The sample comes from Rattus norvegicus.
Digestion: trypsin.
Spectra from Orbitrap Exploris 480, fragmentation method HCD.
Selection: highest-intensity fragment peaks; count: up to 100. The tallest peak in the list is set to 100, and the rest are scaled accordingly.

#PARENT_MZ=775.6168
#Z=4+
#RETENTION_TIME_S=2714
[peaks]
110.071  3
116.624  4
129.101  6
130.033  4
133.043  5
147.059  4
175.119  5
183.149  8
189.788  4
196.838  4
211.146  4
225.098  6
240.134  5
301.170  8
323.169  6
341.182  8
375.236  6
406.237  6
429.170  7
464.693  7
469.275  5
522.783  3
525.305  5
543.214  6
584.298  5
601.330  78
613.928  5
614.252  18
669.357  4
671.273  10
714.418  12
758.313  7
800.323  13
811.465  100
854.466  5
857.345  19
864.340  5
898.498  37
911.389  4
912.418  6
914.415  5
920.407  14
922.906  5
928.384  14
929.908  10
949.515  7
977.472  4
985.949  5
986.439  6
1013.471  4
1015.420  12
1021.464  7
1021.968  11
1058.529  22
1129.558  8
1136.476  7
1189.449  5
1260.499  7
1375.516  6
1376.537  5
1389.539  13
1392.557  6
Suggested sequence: HSSSSGAGEGASC[Propionamide]AEKPVGSLAC[Carbamidomethyl]SPLPETVR (prob. 85%)
Modified residues: propionamide on C13 and carbamidomethylation on C23
Theoretical neutral mass: 3098.4397 Da
Share of listed intensity explained: 78%
Bonds covered: 19 of 30
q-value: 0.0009
Protein match: G protein-regulated inducer of neurite outgrowth 1 (Gprin1, A0A8I6AJM0)
Residues: 29-59
Ion assignments:
y1: 175.119
y3: 375.236
y5: 601.330
y5++: 301.170
y6: 714.418
y7: 811.465
y7++: 406.237
y8: 898.498
y9: 1058.529
y10: 1129.558
b2: 225.098
b6: 543.214
b7: 614.252
b8: 671.273
b9: 800.323
b10: 857.345
b10++: 429.170
b11: 928.384
b11++: 464.693
b12: 1015.420
b13: 1189.449
b14: 1260.499
b15: 1389.539
b21++: 985.949
b22++: 1021.464
y5-NH3: 584.298
b20-H2O++: 920.407
b24-NH3++: 1136.476
PL-CO internal: 183.149
PL internal: 211.146
PVGS internal: 341.182
PVGSLA internal: 525.305
imm H: 110.071
imm C(cam): 133.043
b22++ 13C: 1021.968